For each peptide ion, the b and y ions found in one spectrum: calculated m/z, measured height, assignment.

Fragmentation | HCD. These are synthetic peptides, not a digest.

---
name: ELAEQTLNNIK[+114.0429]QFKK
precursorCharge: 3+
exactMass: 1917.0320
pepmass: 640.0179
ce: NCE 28
mz_values: [147.113, 243.134, 275.208, 314.171, 396.740, 422.276, 510.303, 550.335, 567.325, 623.867, 674.391, 738.420, 792.473, 802.941, 838.460, 905.557, 1019.600, 1133.643, 1246.727, 1347.774]
intensity_values: [7, 15, 5, 3, 2, 3, 3, 5, 23, 22, 68, 62, 14, 44, 100, 4, 5, 15, 5, 4]
ann: ["y1", "b2", "y2", "b3", "y5++", "y3", "y7++", "y4", "y8++", "y9++", "y10++", "y11++", "y5", "y12++", "y13++", "y6", "y7", "y8", "y9", "y10"]

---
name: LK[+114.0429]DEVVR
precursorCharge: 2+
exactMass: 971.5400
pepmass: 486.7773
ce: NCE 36
mz_values: [175.119, 274.187, 356.229, 373.256, 430.235, 502.298, 600.299, 617.325, 859.463]
intensity_values: [25, 7, 3, 9, 5, 29, 3, 100, 39]
ann: ["y1", "y2", "b2", "y3", "y6++", "y4", "b4", "y5", "y6"]

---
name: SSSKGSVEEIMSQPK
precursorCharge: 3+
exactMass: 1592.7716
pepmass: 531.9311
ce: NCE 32
mz_values: [147.113, 175.071, 244.166, 295.652, 352.194, 372.224, 381.685, 390.198, 446.206, 447.220, 459.256, 502.748, 534.252, 590.297, 633.320, 703.381, 710.361, 762.363, 832.423, 891.405, 961.466, 1004.490, 1204.588]
intensity_values: [16, 17, 72, 7, 4, 6, 5, 4, 7, 3, 59, 2, 12, 100, 25, 33, 5, 20, 20, 43, 4, 7, 2]
ann: ["y1", "b2", "y2", "y5++", "y6++", "y3", "b8++", "b4", "b9++", "b5", "y4", "b10++", "b6", "y5", "b7", "y6", "y13++", "b8", "y7", "b9", "y8", "b10", "y11"]

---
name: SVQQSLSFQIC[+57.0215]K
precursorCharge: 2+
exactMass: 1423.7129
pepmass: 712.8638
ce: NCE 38
mz_values: [147.113, 187.108, 307.143, 315.166, 420.228, 548.286, 695.354, 782.387, 895.471, 982.503, 1110.561]
intensity_values: [14, 30, 100, 15, 40, 19, 23, 40, 13, 24, 6]
ann: ["y1", "b2", "y2", "b3", "y3", "y4", "y5", "y6", "y7", "y8", "y9"]

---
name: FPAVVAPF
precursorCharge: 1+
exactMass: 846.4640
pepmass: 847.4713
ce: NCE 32
mz_values: [166.086, 245.128, 263.139, 316.166, 334.176, 415.234, 514.302, 585.340]
intensity_values: [5, 30, 73, 100, 21, 100, 56, 50]
ann: ["y1", "b2", "y2", "b3", "y3", "b4", "b5", "b6"]